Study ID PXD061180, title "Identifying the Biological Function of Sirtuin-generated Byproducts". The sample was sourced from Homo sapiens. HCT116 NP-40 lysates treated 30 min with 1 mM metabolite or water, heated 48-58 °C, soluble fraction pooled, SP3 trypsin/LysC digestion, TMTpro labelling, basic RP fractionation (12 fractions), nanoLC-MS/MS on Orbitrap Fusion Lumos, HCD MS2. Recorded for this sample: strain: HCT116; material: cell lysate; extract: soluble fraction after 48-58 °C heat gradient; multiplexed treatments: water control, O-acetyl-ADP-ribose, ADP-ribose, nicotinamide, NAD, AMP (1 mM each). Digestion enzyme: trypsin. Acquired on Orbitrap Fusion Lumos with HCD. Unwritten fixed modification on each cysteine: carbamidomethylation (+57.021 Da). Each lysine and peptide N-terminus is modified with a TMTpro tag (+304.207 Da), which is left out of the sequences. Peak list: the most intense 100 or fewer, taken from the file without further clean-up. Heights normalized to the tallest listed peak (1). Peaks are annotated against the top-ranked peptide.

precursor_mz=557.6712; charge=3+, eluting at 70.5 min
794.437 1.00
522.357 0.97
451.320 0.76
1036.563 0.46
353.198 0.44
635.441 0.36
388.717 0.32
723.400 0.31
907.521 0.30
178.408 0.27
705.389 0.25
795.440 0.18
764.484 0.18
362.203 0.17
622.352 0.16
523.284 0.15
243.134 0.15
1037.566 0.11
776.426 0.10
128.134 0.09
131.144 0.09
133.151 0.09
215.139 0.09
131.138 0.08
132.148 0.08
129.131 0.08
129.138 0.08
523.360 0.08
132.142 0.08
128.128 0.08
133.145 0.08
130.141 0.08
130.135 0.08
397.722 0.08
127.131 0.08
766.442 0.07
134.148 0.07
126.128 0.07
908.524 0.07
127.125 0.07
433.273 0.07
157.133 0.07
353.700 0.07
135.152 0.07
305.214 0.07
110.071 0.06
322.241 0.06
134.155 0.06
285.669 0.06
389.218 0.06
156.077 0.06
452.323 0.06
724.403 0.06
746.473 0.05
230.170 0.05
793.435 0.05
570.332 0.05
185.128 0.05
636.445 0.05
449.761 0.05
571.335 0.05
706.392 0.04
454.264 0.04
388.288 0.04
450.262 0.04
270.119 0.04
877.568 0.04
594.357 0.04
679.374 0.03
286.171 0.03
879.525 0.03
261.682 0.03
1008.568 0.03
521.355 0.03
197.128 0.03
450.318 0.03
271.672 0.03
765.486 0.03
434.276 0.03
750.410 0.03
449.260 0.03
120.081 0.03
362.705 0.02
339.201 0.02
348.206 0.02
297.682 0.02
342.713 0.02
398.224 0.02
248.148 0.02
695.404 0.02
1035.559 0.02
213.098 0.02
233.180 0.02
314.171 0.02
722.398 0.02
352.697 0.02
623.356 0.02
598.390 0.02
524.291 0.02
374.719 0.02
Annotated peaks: 451.32 (y1), 522.36 (y2), 261.68 (y2^2+), 635.44 (y3), 764.48 (y4), 877.57 (y5), 523.28 (b1), 622.35 (b2), 723.40 (b3), 794.44 (b4), 907.52 (b5), 1036.56 (b6), 746.47 (y4-18), 705.39 (b3-18), 776.43 (b4-18), 594.36 (a2), 695.40 (a3), 766.44 (a4), 879.53 (a5), 1008.57 (a6), 157.13 (internal AL-28), 185.13 (internal AL), 215.14 (internal LE-28), 243.13 (internal LE), 314.17 (internal ALE), 305.21 (tag ion), 126.13 (tag reporter), 127.13 (tag reporter), 127.13 (tag reporter), 128.13 (tag reporter), 128.13 (tag reporter), 129.13 (tag reporter), 129.14 (tag reporter), 130.14 (tag reporter), 130.14 (tag reporter), 131.14 (tag reporter), 131.14 (tag reporter), 132.14 (tag reporter), 132.15 (tag reporter), 133.15 (tag reporter), 133.15 (tag reporter), 134.15 (tag reporter), 134.16 (tag reporter), 135.15 (tag reporter), 452.32 (y1 13C), 523.36 (y2 13C), 524.29 (b1 13C), 623.36 (b2 13C), 636.45 (y3 13C), 706.39 (b3-18 13C), 724.40 (b3 13C), 765.49 (y4 13C), 795.44 (b4 13C), 908.52 (b5 13C), 1037.57 (b6 13C)
Possible peptides:
#1 W[+31.9898]VTALELAK: 0.90
Theoretical neutral mass: 1669.9900 Da | Explained intensity: 74% | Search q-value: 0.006 | From protein: Oxysterol-binding protein 1 (OSBP, P22059) | Position in protein: 172-180 | Species: Homo sapiens | Measured neutral mass: 1669.992 Da